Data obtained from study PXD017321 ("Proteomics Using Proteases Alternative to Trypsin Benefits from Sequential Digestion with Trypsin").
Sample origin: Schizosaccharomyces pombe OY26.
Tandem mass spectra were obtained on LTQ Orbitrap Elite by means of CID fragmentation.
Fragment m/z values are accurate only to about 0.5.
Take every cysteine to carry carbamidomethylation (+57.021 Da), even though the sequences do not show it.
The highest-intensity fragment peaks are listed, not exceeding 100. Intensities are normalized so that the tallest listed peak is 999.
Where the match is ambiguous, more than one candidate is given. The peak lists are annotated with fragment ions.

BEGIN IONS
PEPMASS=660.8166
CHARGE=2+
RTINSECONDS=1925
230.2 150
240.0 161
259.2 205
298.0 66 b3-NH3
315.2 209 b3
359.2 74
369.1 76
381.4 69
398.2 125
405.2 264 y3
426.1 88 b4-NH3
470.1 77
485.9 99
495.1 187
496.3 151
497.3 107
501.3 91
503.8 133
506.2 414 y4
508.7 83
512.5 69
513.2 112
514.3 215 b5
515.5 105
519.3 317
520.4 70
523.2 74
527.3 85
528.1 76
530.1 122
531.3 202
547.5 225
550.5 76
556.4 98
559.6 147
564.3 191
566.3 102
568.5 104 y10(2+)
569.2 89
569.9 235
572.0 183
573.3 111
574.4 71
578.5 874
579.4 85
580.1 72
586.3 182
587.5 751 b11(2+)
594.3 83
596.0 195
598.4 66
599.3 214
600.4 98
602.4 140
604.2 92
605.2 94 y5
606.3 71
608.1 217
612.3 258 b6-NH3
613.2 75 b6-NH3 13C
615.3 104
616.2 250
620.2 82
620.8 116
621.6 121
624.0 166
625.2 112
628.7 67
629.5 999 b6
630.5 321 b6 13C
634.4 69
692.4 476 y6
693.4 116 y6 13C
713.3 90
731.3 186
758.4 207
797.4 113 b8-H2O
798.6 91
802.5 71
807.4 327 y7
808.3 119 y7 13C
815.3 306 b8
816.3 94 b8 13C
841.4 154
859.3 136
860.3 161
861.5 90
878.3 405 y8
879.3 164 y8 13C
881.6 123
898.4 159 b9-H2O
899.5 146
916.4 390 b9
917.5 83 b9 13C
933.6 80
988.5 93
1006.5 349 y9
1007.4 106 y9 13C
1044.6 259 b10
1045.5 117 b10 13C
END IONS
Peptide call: NAEKADSVTKEE
Probability correct: 99%
PTMs: none; Molecular formula: C53H89N15O24; Monoisotopic mass: 1319.6205 Da; Precursor error: -1.4 ppm; Share of listed intensity explained: 44%; Order taken from the database: N1-A2